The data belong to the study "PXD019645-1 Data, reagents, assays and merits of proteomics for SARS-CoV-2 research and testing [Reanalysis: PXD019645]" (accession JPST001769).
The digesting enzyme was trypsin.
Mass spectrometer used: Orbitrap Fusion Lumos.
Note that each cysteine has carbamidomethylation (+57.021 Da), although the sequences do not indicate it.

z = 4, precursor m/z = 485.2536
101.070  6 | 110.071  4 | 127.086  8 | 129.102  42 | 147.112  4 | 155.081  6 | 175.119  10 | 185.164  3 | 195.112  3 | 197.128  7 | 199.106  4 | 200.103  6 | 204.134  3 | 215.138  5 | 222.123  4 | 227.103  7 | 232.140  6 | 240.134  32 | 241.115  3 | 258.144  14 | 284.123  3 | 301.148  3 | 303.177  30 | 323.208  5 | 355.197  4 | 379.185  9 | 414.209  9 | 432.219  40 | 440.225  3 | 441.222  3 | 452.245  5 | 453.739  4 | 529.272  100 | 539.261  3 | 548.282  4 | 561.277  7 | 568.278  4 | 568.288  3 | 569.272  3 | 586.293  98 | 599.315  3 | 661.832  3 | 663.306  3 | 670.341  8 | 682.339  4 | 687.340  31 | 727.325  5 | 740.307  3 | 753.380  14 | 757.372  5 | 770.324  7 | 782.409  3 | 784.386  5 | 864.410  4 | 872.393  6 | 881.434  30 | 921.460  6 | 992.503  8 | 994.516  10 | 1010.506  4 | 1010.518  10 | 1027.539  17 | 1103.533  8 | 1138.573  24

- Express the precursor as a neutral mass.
  From (m/z − 1.00728) × 4 we get 1936.985 Da.

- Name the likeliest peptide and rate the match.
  {"KEPPKEETAQLTGPEAGR": 0.99}

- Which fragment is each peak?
  * 101.070 = imm(Q)
* 127.086 = int(GP-CO)
* 155.081 = int(GP)
* 175.119 = y1
* 195.112 = int(PP)
* 197.128 = int(LT-H2O)
* 199.106 = int(EP-CO)
* 200.103 = int(AQ)
* 215.138 = int(LT)
* 227.103 = int(EP)
* 232.140 = y2
* 240.134 = b2-H2O
* 241.115 = b2-NH3
* 258.144 = b2
* 284.123 = int(GPE)
* 301.148 = int(TAQ)
* 303.177 = y3
* 323.208 = int(PPK)
* 355.197 = b3
* 414.209 = y4-H2O
* 432.219 = y4
* 452.245 = b4
* 529.272 = y5
* 561.277 = b10-NH3++
* 568.288 = y6-H2O
* 569.272 = y6-NH3
* 586.293 = y6
* 682.339 = int(PPKEET)
* 687.340 = y7
* 782.409 = y8-H2O
* 921.460 = b8-H2O
* 992.503 = b9-H2O
* 1010.518 = b9
* 1138.573 = b10

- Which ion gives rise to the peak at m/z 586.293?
  You are looking at y6 at m/z 586.293, which corresponds to the last 6 residues (GPEAGR), charge 1+.

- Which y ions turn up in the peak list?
  y1, y2, y3, y4, y5, y6 and y7.

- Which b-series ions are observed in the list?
  b2, b3, b4, b9 and b10.